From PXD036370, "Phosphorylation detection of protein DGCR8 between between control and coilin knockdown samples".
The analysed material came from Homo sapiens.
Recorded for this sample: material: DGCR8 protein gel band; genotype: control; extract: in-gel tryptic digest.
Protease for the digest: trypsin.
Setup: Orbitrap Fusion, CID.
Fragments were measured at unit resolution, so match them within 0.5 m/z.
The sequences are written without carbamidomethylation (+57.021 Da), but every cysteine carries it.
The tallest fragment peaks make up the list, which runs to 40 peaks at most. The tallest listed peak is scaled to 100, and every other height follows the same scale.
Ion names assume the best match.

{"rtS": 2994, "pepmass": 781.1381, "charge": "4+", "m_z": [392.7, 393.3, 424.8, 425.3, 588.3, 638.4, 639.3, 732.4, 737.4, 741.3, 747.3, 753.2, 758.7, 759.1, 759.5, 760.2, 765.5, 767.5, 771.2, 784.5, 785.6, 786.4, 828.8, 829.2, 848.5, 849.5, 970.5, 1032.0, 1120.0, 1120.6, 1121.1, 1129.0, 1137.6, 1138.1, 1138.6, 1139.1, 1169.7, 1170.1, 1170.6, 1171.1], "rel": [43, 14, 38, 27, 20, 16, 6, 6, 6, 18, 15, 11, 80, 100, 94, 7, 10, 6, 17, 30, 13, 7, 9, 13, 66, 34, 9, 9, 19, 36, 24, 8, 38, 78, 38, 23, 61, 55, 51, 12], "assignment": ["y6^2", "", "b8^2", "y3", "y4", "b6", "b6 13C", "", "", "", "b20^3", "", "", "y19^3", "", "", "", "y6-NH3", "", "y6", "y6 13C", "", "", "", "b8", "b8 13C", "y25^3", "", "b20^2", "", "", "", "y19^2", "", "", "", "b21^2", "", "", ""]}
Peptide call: GRPPTEPLPDGW[Dioxidation]IM[Oxidation]TFHNSGVPVYLHR, probability 25% or GRPPTEPLP[Oxidation]DGW[Dioxidation]IMTFHNSGVPVYLHR, probability 5% or another sequence or form, probability 70%
The site of the modification is ambiguous.
Neutral mass: 3120.523 Da